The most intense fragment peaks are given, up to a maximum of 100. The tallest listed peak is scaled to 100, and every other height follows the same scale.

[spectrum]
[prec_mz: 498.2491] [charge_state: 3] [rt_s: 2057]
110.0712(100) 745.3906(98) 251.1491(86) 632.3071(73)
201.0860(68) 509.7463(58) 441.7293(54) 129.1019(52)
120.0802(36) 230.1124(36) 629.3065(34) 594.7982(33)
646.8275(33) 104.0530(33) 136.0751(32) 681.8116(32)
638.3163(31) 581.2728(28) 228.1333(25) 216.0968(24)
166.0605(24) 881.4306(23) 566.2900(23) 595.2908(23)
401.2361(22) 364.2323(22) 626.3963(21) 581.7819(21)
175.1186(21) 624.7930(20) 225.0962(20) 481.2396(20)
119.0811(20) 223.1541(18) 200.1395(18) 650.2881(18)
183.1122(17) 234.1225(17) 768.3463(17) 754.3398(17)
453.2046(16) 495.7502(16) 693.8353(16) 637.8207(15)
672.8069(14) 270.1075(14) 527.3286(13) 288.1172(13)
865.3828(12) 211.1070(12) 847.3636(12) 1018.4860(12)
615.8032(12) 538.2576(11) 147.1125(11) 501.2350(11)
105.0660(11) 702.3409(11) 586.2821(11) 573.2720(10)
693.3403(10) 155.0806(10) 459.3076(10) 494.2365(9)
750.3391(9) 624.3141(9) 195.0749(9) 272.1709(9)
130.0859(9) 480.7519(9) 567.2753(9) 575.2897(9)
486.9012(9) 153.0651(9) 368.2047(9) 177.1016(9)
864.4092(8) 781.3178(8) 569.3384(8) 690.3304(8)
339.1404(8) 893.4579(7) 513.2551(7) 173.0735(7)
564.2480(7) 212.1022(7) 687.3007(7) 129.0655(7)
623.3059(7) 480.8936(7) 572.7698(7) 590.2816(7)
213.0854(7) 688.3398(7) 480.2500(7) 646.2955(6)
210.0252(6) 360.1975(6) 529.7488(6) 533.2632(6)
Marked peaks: y13^2+ (690.3304) | b2 (228.1333) | b7 (768.3463) | b8 (881.4306) | b9 (1018.4860) | b9^2+ (509.7463) | b10^2+ (566.2900) | b11^2+ (594.7982) | b12^2+ (638.3163) | b13^2+ (702.3409) | y2-NH3 (201.0860) | y3-NH3 (288.1172) | y6-NH3 (595.2908) | y9-NH3 (893.4579) | y11-NH3^2+ (581.2728) | y12-NH3^2+ (624.7930) | y13-NH3^2+ (681.8116) | b2-NH3 (211.1070) | b7-H2O (750.3391) | b8-NH3 (864.4092) | b9-NH3^2+ (501.2350) | b11-NH3^2+ (586.2821) | b12-H2O^2+ (629.3065) | b13-H2O^2+ (693.3403) | b13-NH3^2+ (693.8353) | a2 (200.1395) | int NSH (339.1404) | int LHL (364.2323) | imm. M (104.0530) | imm. H (110.0712)
Candidates:
- LNSHMNALHLGSQA [99%]
Modified residues: none; Chemical formula: C62H101N21O20S; Calculated monoisotopic mass: 1491.7252 Da; Matched intensity: 37%; Cleavages seen: 9 of 13; Protein: Glucose-6-phosphate 1-dehydrogenase (G6PD, P11413); Location: 121-134; Measured neutral mass: 1491.725 Da; Residues whose order the peaks leave open: S3-A7

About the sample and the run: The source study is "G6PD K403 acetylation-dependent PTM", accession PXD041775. Derived from Homo sapiens. Sample details: strain: HEK293T; material: immunoprecipitated Flag-tagged G6PD (gel band); extract: anti-Flag immunoprecipitation, in-gel tryptic digest. The digestion used trypsin. The mass spectrometer used was Q Exactive, with HCD as the fragmentation method.